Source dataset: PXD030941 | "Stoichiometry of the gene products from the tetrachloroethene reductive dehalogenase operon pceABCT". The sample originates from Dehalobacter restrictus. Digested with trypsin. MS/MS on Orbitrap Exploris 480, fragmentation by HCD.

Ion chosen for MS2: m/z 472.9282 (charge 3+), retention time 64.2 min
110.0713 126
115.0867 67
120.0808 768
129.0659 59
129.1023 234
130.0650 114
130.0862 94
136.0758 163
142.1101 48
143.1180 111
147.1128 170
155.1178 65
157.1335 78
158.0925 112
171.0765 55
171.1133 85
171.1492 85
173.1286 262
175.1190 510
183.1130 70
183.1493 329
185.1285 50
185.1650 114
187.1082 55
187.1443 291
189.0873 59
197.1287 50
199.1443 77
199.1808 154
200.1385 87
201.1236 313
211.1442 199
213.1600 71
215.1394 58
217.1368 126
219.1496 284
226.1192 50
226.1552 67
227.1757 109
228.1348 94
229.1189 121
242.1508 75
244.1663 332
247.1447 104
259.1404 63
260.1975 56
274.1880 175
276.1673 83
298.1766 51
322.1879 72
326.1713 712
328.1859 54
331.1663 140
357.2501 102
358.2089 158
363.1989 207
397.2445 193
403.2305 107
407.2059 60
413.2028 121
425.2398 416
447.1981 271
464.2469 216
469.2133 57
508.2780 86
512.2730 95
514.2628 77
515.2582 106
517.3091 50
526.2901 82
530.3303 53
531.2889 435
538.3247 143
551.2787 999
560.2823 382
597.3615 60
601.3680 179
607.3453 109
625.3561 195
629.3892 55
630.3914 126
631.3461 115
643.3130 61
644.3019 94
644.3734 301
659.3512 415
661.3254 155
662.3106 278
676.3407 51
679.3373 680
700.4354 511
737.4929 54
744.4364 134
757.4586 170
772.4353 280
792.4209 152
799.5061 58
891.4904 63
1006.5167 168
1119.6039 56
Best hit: LSPLDVIQSTSTR (99%)
PTMs: none; Calculated monoisotopic mass: 1415.7620 Da; Error: +0.5 ppm; Matched intensity: 39%; Protein's organism: Dehalobacter restrictus; Neutral mass: 1415.763 Da; Residues whose order the peaks leave open: L1-S2
Marked peaks:
y1 175.1190
y2 276.1673
y3 363.1989
y4 464.2469
y5 551.2787
y6 679.3373
y7 792.4209
y8 891.4904
y9 1006.5167
y10 1119.6039
b2 201.1236
b3 298.1766
b5 526.2901
b6 625.3561
y1-NH3 158.0925
y2-NH3 259.1404
y6-H2O 661.3254
y6-NH3 662.3106
y6-H2O²⁺ 331.1663
b2-H2O 183.1130
b5-H2O 508.2780
b6-H2O 607.3453
a2 173.1286
a6 597.3615
internal PLD 326.1713
internal LDV 328.1859
internal SPLD 413.2028
internal PLDV 425.2398
internal PLDVI 538.3247
Probable second peptide in the scan: FVVAELIR, charge 2, m/z 473.79; its peaks: b2 247.1447, y4 530.3303, y5 601.3680, y6 700.4354, y7 799.5061